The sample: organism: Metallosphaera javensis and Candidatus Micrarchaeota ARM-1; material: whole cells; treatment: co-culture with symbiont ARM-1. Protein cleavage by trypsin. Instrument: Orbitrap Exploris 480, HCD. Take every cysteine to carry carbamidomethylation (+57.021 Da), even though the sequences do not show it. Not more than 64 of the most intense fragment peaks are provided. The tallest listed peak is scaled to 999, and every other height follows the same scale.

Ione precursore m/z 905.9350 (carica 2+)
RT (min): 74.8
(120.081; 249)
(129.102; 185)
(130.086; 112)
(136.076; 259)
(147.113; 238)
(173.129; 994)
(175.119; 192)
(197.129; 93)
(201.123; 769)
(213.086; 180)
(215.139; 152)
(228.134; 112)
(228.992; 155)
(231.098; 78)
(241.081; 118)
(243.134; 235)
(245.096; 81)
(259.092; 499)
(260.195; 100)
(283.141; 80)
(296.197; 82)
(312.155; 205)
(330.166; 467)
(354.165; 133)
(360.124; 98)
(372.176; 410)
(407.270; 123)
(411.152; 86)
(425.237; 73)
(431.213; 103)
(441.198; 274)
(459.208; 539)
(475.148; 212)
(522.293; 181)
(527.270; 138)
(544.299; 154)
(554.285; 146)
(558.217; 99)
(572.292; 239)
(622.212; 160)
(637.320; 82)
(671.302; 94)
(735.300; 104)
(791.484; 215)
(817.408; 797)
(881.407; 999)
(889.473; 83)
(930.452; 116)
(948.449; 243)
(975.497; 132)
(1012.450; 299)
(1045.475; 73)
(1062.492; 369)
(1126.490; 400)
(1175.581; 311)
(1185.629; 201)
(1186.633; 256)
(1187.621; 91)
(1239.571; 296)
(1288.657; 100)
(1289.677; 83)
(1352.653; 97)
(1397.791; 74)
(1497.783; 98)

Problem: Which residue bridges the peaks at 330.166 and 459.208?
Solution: The step is 129.042; glutamate (E) has residue mass 129.043 and matches it.

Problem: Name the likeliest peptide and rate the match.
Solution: SLEELLNMPM[Oxidation]DDFIK
Assignment confidence: confident, 99%
Next best: none

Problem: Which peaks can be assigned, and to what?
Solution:
ion	m/z
Imm-F	120.081
y1-H2O	129.102
y1-NH3	130.086
y1	147.113
a2	173.129
b2	201.123
internal-LE-CO	215.139
internal-LN	228.134
internal-EE-CO	231.098
internal-EE-H2O	241.081
internal-LE	243.134
internal-PM[Oxidation]	245.096
internal-EE	259.092
y2	260.195
b3-H2O	312.155
b3	330.166
internal-LEE-H2O	354.165
internal-PM[Oxidation]D	360.124
internal-LEE	372.176
y3	407.270
a4	431.213
b4-H2O	441.198
b4	459.208
internal-PM[Oxidation]DD	475.148
y4	522.293
a5	544.299
b5-H2O	554.285
b5	572.292
y5	637.320
internal-PM[Oxidation]DDFI	735.300
y7-CH4SO	817.408
y7	881.407
b8	930.452
y8-CH4SO	948.449
y8	1012.450
y9-CH4SO	1062.492
y9	1126.490
y10-CH4SO	1175.581
y10	1239.571
y11-CH4SO	1288.657
y11	1352.653

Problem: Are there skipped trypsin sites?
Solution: Zero missed sites.

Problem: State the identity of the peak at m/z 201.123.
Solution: It is b2 at m/z 201.123: the first 2 residues (SL), charge 1+.